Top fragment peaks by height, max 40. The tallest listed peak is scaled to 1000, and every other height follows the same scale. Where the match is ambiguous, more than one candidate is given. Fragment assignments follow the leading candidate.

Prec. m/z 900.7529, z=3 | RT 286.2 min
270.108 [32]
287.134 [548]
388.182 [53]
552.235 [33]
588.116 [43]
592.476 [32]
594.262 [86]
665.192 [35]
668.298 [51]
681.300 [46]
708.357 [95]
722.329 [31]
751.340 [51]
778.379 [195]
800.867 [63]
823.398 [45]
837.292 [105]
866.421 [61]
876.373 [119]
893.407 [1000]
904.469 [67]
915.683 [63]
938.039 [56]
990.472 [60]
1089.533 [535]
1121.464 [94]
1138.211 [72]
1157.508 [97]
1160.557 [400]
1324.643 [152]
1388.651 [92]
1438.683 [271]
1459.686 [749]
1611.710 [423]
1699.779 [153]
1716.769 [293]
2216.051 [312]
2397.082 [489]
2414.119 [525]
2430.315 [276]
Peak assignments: y3+ +PGN 287.134 | y4+ +T 388.182 | y15+ 1611.710 | b5+ 594.262 | b7+ +LA 778.379 | b8+ +D 893.407 | b9+ +P 990.472 | b10+ +V 1089.533 | b11+ +A 1160.557 | b13+ +NN 1388.651 | b14+ +A 1459.686 | b15++ +W 823.398 | b22+ 2414.119 | y3-NH3+ 270.108 | b8-NH3+ 876.373 | b16-NH3+ 1699.779 | b22-NH3+ 2397.082
Candidate: NLNDHLADPVANNAWAYATNFTPGN (90%)
Chemical formula: C119H170N34O39 | Calculated mass: 2699.2364 Da | Matched intensity: 70% | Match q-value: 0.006 | Precursor neutral mass: 2699.237 Da | Peptide ends: one end was not made by the enzyme | Residues whose order the peaks leave open: N1-H5, L6-A7, A16-F21, P23-N25

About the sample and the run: Organism(s): Physcomitrium patens. Cleaved with trypsin. These spectra were measured on LTQ Orbitrap Velos.